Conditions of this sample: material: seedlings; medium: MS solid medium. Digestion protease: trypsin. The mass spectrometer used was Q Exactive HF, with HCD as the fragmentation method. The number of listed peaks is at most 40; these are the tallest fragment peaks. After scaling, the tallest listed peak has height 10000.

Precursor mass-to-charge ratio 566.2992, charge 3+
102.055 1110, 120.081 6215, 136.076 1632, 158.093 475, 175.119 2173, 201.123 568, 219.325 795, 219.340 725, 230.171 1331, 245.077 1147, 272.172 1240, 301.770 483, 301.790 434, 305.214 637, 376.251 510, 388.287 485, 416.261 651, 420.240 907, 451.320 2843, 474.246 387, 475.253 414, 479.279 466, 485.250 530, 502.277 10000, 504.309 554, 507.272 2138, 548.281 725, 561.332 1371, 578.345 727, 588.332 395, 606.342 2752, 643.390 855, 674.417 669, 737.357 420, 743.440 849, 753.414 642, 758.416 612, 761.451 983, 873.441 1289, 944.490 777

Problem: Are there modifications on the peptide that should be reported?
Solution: Yes. Modification entry: a TMTpro tag on the N-terminus.

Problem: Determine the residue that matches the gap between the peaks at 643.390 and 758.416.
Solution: Gap of 115.026 observed, consistent with residue mass 115.027 for aspartate (D).

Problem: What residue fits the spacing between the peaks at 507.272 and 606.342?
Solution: They sit 99.070 apart, and that matches valine (V) (residue mass 99.068).

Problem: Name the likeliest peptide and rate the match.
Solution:
* [+304.2071]-DSVFADDNIQLR 0.99

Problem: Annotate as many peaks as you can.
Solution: 120.081 is Imm-F | 606.342 is b3 | 175.119 is y1 | 507.272 is b2 | 873.441 is y7 | 420.240 is b1 | 643.390 is y5 | 944.490 is y8 | 578.345 is a3 | 416.261 is y3 | 753.414 is b4 | 305.214 is tag ion | 758.416 is y6 | 158.093 is y1-NH3 | 479.279 is a2 | 588.332 is b3-H2O

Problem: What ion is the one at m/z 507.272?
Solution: The signal at m/z 507.272 corresponds to b2, namely the first 2 residues (DS), charge 1+.

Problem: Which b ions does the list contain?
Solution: b1, b2, b3 and b4.

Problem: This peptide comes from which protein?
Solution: Protein kinase domain-containing protein (At3g24190, A0A384KHA5), residues 115 to 126 (not unique: other genes encoding it, 3).

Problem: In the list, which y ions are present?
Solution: y1, y3, y5, y6, y7 and y8.